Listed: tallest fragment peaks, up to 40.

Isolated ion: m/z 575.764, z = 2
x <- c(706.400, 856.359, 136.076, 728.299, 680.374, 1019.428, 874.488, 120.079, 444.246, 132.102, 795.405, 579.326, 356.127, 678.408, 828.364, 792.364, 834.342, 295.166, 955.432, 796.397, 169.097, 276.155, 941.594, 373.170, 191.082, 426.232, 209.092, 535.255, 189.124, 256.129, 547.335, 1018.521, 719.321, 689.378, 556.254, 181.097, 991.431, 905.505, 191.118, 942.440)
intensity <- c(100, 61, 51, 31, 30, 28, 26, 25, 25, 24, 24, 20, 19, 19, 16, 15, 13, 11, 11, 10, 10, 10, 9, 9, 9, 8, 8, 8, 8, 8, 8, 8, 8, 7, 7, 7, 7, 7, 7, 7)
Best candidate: [Gln->pyro-Glu]-QPM[Oxidation]DTRQYL
Probability: 99%
Molecular formula: C49H75N13O17S
Share of listed intensity explained: 53%
Bonds covered: 7 of 8
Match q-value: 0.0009
Order not fixed by the main ion series: Q1-P2
Peak assignments: 856.359 b7, 136.076 immonium Y, 728.299 b6, 680.374 y5, 1019.428 b8, 132.102 y1, 795.405 y6, 579.326 y4, 356.127 b3, 828.364 a7, 792.364 b7-CH4SO, 295.166 y2, 955.432 b8-CH4SO, 191.082 b2-H2O, 209.092 b2, 181.097 a2, 991.431 a8, 942.440 y7

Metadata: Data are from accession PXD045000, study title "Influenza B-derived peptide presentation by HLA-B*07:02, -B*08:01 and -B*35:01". The sample was obtained from Homo sapiens. Conditions of this sample: strain: C1R.B*07:02; material: B-lymphoblastoid cells; genotype: transfected with HLA-B*07:02; treatment: uninfected; extract: HLA class I peptides immunopurified with W6/32 antibody; fraction: pool 4. There was no protease digestion in this experiment. Spectra were acquired on Q Exactive.